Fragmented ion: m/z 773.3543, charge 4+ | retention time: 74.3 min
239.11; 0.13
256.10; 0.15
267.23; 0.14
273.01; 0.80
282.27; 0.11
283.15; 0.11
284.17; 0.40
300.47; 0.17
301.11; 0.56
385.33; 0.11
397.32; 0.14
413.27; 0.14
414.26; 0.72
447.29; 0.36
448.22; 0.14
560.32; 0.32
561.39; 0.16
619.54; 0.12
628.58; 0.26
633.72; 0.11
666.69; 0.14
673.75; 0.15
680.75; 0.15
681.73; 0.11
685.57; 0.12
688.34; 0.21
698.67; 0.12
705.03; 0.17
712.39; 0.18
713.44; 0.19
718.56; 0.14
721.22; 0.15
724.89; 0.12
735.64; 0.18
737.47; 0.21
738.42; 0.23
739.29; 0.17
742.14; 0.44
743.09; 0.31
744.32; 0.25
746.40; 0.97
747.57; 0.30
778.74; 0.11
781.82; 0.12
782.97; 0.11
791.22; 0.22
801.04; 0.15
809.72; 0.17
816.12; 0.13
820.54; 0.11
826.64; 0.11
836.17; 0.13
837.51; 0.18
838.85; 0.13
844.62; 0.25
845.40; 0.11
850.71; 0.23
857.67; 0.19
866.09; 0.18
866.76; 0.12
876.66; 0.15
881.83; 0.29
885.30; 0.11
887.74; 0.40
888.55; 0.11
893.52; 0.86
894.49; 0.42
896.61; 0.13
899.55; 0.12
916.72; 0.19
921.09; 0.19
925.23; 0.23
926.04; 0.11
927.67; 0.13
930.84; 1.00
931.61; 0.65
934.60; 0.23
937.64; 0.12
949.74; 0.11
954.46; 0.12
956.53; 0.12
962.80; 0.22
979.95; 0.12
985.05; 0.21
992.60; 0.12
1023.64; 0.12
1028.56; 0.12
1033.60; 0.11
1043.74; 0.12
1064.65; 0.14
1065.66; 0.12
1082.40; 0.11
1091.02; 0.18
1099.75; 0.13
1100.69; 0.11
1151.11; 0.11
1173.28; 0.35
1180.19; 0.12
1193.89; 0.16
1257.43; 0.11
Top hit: no peptide assigned
Precursor neutral mass: 3089.388 Da

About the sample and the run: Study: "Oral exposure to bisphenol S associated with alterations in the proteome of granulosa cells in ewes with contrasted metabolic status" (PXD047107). organism=Ovis aries. Sample details: strain: Ile-de-France; material: granulosa cells from preovulatory follicles; fraction: gel band 1. Digestion enzyme: trypsin. Analysis was carried out on LTQ Orbitrap Velos. Fragment masses are of low resolution, good to about 0.5 m/z.